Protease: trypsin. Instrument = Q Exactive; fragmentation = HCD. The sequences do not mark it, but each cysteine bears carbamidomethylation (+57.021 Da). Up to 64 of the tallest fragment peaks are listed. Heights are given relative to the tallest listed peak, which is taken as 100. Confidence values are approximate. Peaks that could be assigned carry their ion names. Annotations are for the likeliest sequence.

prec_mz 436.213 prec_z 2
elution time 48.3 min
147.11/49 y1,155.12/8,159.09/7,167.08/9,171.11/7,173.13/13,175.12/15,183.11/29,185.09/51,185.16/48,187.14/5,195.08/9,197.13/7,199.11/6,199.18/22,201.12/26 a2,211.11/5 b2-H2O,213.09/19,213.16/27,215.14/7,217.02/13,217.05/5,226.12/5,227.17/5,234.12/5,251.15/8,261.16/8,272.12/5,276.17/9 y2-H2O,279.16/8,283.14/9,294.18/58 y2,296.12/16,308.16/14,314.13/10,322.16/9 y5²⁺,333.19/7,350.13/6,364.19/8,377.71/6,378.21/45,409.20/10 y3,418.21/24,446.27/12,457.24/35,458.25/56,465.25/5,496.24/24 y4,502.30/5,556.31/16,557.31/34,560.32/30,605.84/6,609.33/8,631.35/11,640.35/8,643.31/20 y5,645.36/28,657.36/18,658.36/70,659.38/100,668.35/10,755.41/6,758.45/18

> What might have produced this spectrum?
EVFSDFK
Conf.: 0.98
Further peaks fit a co-eluting peptide: IVVNLTGR [z=2] - y1 175.12; b2 213.16; y3 333.19; y4 446.27; y5 560.32; y6 659.38; y7 758.45